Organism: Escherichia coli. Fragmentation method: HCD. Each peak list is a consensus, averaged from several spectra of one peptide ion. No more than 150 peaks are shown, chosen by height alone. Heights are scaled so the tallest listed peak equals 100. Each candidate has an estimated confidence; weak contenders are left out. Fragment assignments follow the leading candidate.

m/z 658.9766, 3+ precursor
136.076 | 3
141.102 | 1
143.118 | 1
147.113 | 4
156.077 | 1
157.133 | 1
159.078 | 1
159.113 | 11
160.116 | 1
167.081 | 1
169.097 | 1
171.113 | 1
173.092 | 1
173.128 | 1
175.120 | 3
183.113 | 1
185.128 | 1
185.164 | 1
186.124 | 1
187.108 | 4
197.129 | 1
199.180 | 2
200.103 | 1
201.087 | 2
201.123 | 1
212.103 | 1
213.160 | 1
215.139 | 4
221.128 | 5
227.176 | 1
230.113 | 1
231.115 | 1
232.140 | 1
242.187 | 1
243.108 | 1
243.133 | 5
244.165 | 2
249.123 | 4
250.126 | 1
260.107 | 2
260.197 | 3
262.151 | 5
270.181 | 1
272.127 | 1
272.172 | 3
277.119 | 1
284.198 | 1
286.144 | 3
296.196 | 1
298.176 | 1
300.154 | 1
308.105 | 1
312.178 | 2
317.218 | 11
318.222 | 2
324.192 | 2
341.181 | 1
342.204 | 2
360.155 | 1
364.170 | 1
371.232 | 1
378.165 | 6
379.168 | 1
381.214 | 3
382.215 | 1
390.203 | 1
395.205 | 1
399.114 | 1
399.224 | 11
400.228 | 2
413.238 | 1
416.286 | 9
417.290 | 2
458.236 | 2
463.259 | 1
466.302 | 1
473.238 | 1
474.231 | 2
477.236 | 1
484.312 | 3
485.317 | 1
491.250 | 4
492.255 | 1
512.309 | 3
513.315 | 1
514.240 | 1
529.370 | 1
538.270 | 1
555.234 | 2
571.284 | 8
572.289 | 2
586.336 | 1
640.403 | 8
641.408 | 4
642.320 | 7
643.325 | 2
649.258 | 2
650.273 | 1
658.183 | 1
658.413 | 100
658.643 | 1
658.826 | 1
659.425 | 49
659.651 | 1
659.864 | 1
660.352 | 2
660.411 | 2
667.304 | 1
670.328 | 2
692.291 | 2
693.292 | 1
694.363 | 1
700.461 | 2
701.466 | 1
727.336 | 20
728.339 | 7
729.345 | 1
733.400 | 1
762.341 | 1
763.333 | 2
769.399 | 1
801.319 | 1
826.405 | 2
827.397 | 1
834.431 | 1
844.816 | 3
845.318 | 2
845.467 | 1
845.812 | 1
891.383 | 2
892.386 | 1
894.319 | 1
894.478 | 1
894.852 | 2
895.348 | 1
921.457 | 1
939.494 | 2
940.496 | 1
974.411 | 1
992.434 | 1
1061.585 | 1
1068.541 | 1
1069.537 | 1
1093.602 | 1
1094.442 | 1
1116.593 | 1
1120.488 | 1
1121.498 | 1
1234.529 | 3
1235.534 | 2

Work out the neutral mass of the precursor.
That works out to 1973.908 Da: (m/z − 1.00728) × 3.

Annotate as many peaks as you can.
mz,ion
175.120,y1 +R
262.151,y2 +S
474.231,y4 +PD
571.284,y5 +P
286.144,y5 2+
642.320,y6 +A
399.114,b4
649.258,b6 +LH
762.341,b7 +I
891.383,b8 +E
992.434,b9 +T
1120.488,b10 +Q
1234.529,b11 +N
667.304,b12 2+ +V
360.155,y3-NH3
572.289,y5 iso1
643.325,y6 iso1
892.386,b8 iso1
1121.498,b10 iso1
1235.534,b11 iso1

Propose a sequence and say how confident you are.
Q(pyro)GDDLHIETQNVAPPDSR (firm, 99%)

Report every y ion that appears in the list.
y1, y2, y4, y5 and y6.

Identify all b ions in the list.
b4, b6, b7, b8, b9, b10, b11 and b12.